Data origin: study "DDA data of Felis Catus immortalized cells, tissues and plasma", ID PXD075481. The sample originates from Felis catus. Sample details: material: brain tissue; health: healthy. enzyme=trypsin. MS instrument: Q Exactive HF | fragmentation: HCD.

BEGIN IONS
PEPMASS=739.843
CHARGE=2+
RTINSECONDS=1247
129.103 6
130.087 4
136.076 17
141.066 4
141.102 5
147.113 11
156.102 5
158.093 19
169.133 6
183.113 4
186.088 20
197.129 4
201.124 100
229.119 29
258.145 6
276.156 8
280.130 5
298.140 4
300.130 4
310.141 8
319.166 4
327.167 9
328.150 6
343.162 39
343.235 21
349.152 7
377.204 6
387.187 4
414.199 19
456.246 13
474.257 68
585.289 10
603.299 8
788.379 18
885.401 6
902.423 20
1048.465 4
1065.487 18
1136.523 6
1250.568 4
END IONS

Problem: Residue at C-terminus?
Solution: Lysine, K.

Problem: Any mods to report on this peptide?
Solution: No modifications to list.

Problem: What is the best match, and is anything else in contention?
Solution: DINAYNGQEPTEK (0.99)

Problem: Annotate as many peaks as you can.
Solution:
- 129.10: y1-H2O
- 130.09: y1-NH3
- 136.08: Imm-Y
- 147.11: y1
- 158.09: internal NA-CO
- 186.09: internal NA
- 201.12: a2
- 229.12: b2
- 258.15: y2-H2O
- 276.16: y2
- 300.13: internal NGQ
- 310.14: internal EPT-H2O
- 328.15: internal EPT
- 343.16: b3
- 349.15: internal NAY
- 377.20: y3
- 414.20: b4
- 456.25: y4-H2O
- 474.26: y4
- 585.29: y5-H2O
- 603.30: y5
- 788.38: y7
- 885.40: y8-NH3
- 902.42: y8
- 1048.47: y9-NH3
- 1065.49: y9
- 1136.52: y10
- 1250.57: y11

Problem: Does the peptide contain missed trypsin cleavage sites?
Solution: No missed sites.

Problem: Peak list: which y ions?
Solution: y1, y2, y3, y4, y5, y7, y8, y9, y10 and y11.

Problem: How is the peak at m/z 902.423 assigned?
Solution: The peak at m/z 902.423 is y8: the last 8 residues (NGQEPTEK), charge 1+.